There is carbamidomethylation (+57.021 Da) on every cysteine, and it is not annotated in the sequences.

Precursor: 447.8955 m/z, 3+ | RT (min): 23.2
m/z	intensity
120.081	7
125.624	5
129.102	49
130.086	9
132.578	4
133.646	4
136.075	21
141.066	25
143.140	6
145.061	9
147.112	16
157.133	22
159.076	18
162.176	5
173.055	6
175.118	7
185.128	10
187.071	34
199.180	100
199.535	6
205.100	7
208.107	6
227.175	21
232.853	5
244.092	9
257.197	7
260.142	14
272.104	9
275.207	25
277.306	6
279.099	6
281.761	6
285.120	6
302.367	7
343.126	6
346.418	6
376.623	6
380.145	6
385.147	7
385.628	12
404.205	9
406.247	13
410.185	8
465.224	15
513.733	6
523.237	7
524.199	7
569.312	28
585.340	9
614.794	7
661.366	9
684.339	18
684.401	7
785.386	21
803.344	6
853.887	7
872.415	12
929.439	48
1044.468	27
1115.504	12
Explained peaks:
mz,ion
147.112,y1
275.207,y2
406.247,y3
569.312,y4
684.339,y5
785.386,y6
872.415,y7
929.439,y8
465.224,y8++
1044.468,y9
1115.504,y10
614.794,y11++
227.175,b2
129.102,y1-H2O
130.086,y1-NH3
257.197,y2-H2O
513.733,y9-H2O++
199.180,a2
145.061,internal-GS
157.133,internal-IA-CO
159.076,internal-AD-CO
173.055,internal-DG
185.128,internal-IA
187.071,internal-AD
244.092,internal-ADG
260.142,internal-MK
279.099,internal-DY
380.145,internal-TDY
136.075,immonium Y
Best candidate: IIADGSTDYMKK
Confidence: 99%
Other candidates: none in contention
Mods: none
Molecular formula: C58H96N14O20S
Calculated monoisotopic mass: 1340.6646 Da
Matched intensity: 72%
Bonds covered: 11 of 11
Neutral mass: 1340.665 Da

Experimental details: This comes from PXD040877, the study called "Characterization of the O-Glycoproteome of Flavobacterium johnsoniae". The sample was sourced from Flavobacterium johnsoniae UW101. Recorded for this sample: strain: UW101; extract: SDS-PAGE gel bands, trypsin digest. Proteins were digested with trypsin. Run on Orbitrap Fusion Lumos.